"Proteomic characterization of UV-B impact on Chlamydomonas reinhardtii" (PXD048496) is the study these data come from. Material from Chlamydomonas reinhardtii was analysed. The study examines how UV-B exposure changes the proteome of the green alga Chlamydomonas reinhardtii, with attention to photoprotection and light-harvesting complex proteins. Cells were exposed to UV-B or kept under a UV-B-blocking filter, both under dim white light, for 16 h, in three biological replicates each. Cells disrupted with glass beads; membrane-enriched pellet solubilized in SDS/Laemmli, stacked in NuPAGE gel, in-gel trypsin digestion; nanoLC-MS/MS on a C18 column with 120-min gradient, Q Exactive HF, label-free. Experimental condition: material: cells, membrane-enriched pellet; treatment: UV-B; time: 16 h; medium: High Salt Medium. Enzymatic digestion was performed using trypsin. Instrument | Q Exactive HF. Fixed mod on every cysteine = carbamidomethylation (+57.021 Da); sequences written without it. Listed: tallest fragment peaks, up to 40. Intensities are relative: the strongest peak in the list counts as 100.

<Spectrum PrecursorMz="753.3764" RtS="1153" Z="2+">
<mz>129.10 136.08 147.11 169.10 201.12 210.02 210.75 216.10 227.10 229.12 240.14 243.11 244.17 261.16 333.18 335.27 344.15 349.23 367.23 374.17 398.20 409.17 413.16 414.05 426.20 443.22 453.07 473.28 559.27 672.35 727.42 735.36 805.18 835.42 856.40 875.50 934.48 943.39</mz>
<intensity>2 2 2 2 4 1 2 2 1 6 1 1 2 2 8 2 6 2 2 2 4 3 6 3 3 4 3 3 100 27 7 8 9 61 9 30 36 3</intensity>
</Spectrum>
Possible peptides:
* VETNQVYLPEGEK (99%)
Modified residues: none | Theoretical neutral mass: 1504.7409 Da | Precursor error: -1.8 ppm | Share of listed intensity explained: 71% | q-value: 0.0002
Matched peaks:
* 129.10 = y_1-H2O
* 136.08 = immonium Y
* 147.11 = y_1
* 201.12 = a_2
* 216.10 = int. TN
* 227.10 = int. PE
* 229.12 = b_2
* 333.18 = y_3
* 344.15 = int. TNQ
* 413.16 = int. PEGE
* 443.22 = int. TNQV
* 559.27 = y_5
* 672.35 = y_6
* 835.42 = y_7
* 934.48 = y_8